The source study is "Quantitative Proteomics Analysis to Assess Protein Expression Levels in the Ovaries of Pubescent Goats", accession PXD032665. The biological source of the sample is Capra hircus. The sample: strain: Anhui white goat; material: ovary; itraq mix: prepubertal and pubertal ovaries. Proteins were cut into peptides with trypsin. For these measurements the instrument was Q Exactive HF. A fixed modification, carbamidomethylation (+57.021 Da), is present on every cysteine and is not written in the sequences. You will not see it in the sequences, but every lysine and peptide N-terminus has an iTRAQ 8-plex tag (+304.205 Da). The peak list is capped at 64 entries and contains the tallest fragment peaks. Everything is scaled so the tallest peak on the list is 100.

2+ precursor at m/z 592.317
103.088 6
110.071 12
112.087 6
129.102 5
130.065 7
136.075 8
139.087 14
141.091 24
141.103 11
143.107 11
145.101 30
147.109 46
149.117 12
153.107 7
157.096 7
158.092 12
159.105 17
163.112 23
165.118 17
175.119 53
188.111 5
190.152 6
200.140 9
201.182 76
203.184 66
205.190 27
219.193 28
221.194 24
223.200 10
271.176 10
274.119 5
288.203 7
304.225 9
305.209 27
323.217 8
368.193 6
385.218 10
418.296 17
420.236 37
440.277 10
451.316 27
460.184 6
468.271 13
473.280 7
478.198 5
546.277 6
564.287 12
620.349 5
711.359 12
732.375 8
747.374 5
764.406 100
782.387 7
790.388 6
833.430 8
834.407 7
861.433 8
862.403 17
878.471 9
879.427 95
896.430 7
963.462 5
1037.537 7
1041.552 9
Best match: N[Deamidated]GSFANLR (99%)
Modified residues: deamidation on N1
Chemical formula: C44[13C]7H82N15[15N]O16
Monoisotopic mass: 1182.6300 Da
Explained intensity: 38%
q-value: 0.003
Source protein: Spermine synthase (SMS, A0A452DU00)
Residues: 49-56
Neutral mass: 1182.619 Da
Order taken from the database: G2-S3
Peak identities: 112.087 [imm R-NH3], 158.092 [y1-NH3], 175.119 [y1], 271.176 [y2-NH3], 288.203 [y2], 305.209 [cleaved tag], 385.218 [y3-NH3], 420.236 [b1], 473.280 [y4], 546.277 [b3-H2O], 564.287 [b3], 620.349 [y5], 711.359 [b4], 747.374 [y7-NH3], 764.406 [y7], 782.387 [b5], 879.427 [b6-NH3], 896.430 [b6]